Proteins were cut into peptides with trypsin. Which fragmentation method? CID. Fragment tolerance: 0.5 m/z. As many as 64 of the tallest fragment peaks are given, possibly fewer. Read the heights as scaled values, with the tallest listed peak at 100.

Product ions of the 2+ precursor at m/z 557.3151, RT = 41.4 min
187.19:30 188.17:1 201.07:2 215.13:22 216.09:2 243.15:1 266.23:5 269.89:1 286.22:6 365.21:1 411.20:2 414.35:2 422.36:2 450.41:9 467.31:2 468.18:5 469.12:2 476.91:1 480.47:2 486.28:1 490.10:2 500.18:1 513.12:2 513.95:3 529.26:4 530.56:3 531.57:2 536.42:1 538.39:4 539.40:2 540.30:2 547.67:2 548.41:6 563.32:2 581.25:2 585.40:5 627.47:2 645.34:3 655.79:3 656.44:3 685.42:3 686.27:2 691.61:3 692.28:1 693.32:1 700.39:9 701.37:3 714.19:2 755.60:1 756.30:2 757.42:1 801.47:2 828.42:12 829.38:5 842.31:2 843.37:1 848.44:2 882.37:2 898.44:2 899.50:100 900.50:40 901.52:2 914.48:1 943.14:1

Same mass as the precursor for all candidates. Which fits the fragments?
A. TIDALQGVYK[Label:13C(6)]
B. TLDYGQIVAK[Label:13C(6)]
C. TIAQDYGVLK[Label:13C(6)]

Choose C, TIAQDYGVLK[Label:13C(6)].

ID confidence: confident
Fragment ions: a2+ at 187.19; b2+ at 215.13; y2+ at 266.23; b3+ at 286.22; y4+ at 422.36; y8++ at 450.41; b5+ at 529.26; parent-H2O++ at 548.41; y5+ at 585.40; y6+ at 700.39; y6+ M+1 at 701.37; y7+ at 828.42; y7+ M+1 at 829.38; y8+ at 899.50; y8+ M+1 at 900.50